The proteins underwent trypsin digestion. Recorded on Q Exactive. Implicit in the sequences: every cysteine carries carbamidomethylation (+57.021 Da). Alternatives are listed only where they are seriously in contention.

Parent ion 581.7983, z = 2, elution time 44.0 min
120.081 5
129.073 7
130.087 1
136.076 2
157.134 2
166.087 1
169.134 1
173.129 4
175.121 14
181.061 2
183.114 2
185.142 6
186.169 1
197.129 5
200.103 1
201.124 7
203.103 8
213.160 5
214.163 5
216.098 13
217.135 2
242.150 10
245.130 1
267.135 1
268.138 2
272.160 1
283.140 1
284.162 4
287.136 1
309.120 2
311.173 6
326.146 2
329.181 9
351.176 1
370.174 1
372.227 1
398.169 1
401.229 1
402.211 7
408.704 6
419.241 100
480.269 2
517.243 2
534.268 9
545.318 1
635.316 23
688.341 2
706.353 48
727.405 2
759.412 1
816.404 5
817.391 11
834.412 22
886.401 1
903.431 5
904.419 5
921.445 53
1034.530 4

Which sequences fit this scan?
GALSQATDPFR
ID confidence: 99%

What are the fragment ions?
175.121 -> y1; 419.241 -> y3; 534.268 -> y4; 635.316 -> y5; 706.353 -> y6; 834.412 -> y7; 921.445 -> y8; 1034.530 -> y9; 242.150 -> b3; 329.181 -> b4; 401.229 -> y3-H2O; 402.211 -> y3-NH3; 517.243 -> y4-NH3; 688.341 -> y6-H2O; 816.404 -> y7-H2O; 817.391 -> y7-NH3; 408.704 -> y7-H2O²⁺; 903.431 -> y8-H2O; 904.419 -> y8-NH3; 311.173 -> b4-H2O; 173.129 -> LS-CO internal; 183.114 -> LS-H2O internal; 200.103 -> QA internal; 201.124 -> LS internal; 216.098 -> SQ internal; 217.135 -> PF-CO internal; 245.130 -> PF internal; 272.160 -> ALS internal; 287.136 -> SQA internal; 120.081 -> immonium F